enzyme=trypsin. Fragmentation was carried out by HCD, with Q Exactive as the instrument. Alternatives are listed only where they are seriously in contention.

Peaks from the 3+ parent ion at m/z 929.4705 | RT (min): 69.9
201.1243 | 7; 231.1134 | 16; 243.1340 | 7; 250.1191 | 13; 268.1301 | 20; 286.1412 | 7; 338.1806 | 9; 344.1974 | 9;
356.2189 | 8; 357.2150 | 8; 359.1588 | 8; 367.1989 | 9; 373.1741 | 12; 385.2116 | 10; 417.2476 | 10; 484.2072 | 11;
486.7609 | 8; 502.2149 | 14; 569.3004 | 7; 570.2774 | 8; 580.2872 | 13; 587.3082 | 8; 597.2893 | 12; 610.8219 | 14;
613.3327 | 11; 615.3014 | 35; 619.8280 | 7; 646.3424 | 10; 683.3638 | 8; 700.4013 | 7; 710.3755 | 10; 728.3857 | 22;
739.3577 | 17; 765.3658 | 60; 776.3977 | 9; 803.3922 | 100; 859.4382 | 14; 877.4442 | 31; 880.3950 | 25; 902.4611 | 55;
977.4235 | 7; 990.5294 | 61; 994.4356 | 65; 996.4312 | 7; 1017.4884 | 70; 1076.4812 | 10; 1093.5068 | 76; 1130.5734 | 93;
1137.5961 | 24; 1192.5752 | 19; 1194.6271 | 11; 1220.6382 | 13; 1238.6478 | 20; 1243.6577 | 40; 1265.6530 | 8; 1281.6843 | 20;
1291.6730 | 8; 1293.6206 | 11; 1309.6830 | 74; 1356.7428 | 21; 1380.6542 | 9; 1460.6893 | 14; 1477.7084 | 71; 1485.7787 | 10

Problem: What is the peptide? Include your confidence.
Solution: DIRLDYTLFTAPSTVVNDGQNQYR
Match confidence: 90%

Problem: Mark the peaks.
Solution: 201.1243 (a2), 268.1301 (internal PST-H2O), 286.1412 (internal PST), 338.1806 (y2), 385.2116 (internal PSTV), 486.7609 (b8-H2O++), 569.3004 (b9++), 580.2872 (y4), 610.8219 (b10-H2O++), 613.3327 (b5), 619.8280 (b10++), 646.3424 (b11-H2O++), 739.3577 (y13++), 765.3658 (y6), 776.3977 (b6), 859.4382 (b7-H2O), 877.4442 (b7), 880.3950 (y7), 990.5294 (b8), 994.4356 (y8), 1076.4812 (y9-NH3), 1093.5068 (y9), 1137.5961 (b9), 1192.5752 (y10), 1220.6382 (b10-H2O), 1238.6478 (b10), 1281.6843 (a11), 1291.6730 (b11-H2O), 1293.6206 (y11), 1309.6830 (b11), 1380.6542 (y12), 1460.6893 (y13-NH3), 1477.7084 (y13)
Another precursor seems to contribute: GSDIELILDVPSSDLER, charge 2, m/z 929.47; its peaks: 373.1741 (b4), 417.2476 (y3), 502.2149 (b5), 615.3014 (b6), 728.3857 (b7), 803.3922 (y7), 902.4611 (y8), 1017.4884 (y9), 1130.5734 (y10), 1243.6577 (y11), 1356.7428 (y12), 1485.7787 (y13)